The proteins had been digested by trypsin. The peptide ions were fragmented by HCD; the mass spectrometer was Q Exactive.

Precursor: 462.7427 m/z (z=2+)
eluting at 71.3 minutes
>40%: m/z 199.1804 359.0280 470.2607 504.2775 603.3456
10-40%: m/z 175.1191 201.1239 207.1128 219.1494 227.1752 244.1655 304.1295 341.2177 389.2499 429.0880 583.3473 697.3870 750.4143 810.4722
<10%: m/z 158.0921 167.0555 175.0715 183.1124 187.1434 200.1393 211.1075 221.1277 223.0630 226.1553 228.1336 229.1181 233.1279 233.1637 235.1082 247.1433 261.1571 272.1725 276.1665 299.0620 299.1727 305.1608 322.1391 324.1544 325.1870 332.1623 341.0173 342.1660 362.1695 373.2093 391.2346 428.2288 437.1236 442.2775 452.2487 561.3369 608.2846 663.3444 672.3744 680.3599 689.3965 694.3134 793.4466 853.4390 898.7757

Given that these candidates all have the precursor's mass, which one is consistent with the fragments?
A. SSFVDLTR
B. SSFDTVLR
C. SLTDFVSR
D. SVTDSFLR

Candidate A. Count of matched b and y ions: 8 for A, 5 for B, 3 for C and 1 for D.

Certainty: confident, 99%
Peak annotations:
175.1191 → y1
276.1665 → y2
389.2499 → y3
504.2775 → y4
603.3456 → y5
750.4143 → y6
175.0715 → b2
322.1391 → b3
158.0921 → y1-NH3
304.1295 → b3-H2O
362.1695 → FVD internal